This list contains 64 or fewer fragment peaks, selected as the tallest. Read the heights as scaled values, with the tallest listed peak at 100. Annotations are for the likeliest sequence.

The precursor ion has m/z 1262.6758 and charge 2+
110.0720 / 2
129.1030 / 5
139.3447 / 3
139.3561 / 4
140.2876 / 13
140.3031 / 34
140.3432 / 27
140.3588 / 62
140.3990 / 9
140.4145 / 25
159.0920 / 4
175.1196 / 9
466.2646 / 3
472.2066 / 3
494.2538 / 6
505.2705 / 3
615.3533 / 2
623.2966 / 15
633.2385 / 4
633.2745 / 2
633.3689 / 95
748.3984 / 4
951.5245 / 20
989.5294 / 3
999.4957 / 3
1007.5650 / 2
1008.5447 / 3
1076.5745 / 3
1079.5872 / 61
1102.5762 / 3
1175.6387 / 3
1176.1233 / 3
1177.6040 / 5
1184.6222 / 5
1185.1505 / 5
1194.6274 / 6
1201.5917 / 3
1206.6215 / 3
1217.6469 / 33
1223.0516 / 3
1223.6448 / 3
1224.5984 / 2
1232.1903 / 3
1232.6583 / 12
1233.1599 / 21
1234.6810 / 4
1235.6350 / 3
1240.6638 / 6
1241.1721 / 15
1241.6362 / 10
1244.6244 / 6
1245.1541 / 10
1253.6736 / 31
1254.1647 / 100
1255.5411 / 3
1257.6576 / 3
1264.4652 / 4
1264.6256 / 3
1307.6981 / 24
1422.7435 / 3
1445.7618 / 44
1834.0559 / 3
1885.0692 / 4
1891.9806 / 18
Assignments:
175.1196	y1 +R
505.2705	y4 +TQT
633.3689	y5 +K
748.3984	y6 +D
1008.5447	y8 +FI
1079.5872	y9 +A
1194.6274	y10 +D
1307.6981	y11 +L
1422.7435	y12 +D
951.5245	y16^2
494.2538	b4
623.2966	b5 +E
989.5294	b8 +PLR
1217.6469	b10 +LD
1445.7618	b12 +LD
1891.9806	b16
615.3533	y5-18
1253.6736	prec-18^2
1254.1647	prec-17^2
110.0720	immonium H
159.0920	immonium W
Match: GLWHEPLRLDLDAFIDKTQTR
Estimated confidence: 0.99
Modifications: none
Formula: C114H178N32O33
Bonds covered: 12 of 20
Protein match: Argininosuccinate synthase (argG, P61527)
Location: 314-334
Order taken from the database: G1-H4, P6-R8, F14-I15, T18-T20

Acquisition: The study covers Nitratidesulfovibrio vulgaris str. Hildenborough and Methanococcus maripaludis S2. Sample details: treatment: monoculture; material: whole cells; medium: CCMA medium, anaerobic, 37 °C; time: stationary phase. Digestion protease: trypsin. Spectra from Orbitrap Exploris 480, fragmentation method HCD.